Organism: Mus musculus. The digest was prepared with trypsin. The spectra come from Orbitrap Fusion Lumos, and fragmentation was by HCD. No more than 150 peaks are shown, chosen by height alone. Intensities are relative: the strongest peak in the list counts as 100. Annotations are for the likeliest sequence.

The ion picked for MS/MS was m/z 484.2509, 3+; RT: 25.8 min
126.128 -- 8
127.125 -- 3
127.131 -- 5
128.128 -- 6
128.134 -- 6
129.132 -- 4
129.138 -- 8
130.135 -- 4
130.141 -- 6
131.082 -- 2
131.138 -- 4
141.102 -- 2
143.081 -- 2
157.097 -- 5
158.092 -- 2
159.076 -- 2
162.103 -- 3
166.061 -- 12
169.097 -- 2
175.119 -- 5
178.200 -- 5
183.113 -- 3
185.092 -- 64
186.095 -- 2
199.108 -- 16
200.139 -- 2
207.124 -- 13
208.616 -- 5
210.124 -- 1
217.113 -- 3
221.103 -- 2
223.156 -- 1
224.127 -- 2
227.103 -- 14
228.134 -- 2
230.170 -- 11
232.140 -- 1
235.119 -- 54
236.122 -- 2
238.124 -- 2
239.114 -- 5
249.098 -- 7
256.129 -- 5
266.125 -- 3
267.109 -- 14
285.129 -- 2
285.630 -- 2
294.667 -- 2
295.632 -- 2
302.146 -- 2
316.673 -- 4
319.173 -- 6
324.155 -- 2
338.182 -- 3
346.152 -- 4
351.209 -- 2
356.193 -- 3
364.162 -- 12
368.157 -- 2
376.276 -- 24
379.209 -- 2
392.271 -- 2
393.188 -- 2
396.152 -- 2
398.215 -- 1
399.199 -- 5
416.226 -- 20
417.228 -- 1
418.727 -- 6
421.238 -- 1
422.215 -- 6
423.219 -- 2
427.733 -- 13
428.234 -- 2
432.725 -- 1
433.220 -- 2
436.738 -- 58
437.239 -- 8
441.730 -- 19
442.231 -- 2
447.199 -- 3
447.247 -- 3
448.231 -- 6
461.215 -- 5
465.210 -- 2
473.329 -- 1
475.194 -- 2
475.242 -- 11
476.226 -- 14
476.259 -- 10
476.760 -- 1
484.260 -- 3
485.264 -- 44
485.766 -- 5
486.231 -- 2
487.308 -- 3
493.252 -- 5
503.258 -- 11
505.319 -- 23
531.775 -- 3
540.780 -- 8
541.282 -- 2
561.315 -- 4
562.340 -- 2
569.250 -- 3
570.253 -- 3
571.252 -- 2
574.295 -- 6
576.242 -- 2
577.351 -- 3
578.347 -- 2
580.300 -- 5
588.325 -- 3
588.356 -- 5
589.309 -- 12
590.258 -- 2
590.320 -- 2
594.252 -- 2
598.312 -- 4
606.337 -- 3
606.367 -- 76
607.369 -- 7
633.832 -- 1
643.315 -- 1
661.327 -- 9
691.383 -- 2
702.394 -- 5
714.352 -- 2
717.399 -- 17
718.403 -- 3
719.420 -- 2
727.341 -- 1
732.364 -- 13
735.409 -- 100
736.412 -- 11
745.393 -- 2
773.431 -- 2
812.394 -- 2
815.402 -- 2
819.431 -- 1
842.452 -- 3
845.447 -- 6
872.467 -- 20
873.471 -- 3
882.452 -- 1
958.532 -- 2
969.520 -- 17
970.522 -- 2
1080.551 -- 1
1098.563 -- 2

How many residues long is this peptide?
It has 11 residues.

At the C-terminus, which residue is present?
K, lysine.

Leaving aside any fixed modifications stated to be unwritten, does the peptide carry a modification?
Yep: acetylation on the N-terminus and a TMT 6/10/11-plex tag on K11.

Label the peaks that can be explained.
376.276 y1 | 505.319 y2 | 606.367 y3 | 735.409 y4 | 872.467 y5 | 436.738 y5^2 | 969.520 y6 | 1098.563 y7 | 598.312 y8^2 | 633.832 y9^2 | 185.092 b2 | 256.129 b3 | 487.308 y2-H2O | 588.356 y3-H2O | 717.399 y4-H2O | 427.733 y5-H2O^2 | 476.259 y6-H2O^2 | 1080.551 y7-H2O | 540.780 y7-H2O^2 | 589.309 y8-H2O^2 | 157.097 a2 | 228.134 a3 | 141.102 internal AP-CO | 143.081 internal AA | 169.097 internal AP | 199.108 internal PE-CO | 207.124 internal PH-CO | 227.103 internal PE | 235.119 internal PH | 239.114 internal HE-CO | 249.098 internal HE-H2O | 267.109 internal HE | 324.155 internal PEP | 346.152 internal EPH-H2O | 364.162 internal EPH | 368.157 internal HET | 461.215 internal PEPH | 465.210 internal PHET | 590.258 internal PEPHE | 594.252 internal PHETE | 230.170 whole tag | 126.128 reporter ion | 127.125 reporter ion | 127.131 reporter ion | 128.128 reporter ion | 128.134 reporter ion | 129.132 reporter ion | 129.138 reporter ion | 130.135 reporter ion | 130.141 reporter ion | 131.138 reporter ion | 186.095 b2 iso1 | 236.122 internal PH iso1 | 428.234 y5-H2O^2 iso1 | 437.239 y5^2 iso1 | 476.760 y6-H2O^2 iso1 | 541.282 y7-H2O^2 iso1 | 607.369 y3 iso1 | 718.403 y4-H2O iso1 | 736.412 y4 iso1 | 873.471 y5 iso1 | 970.522 y6 iso1

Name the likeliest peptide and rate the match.
(ac)-AAAPEPHETEK(tmt)
Confidence: 0.99

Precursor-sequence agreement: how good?
Calculated m/z: 484.2507; error: +0.4 ppm.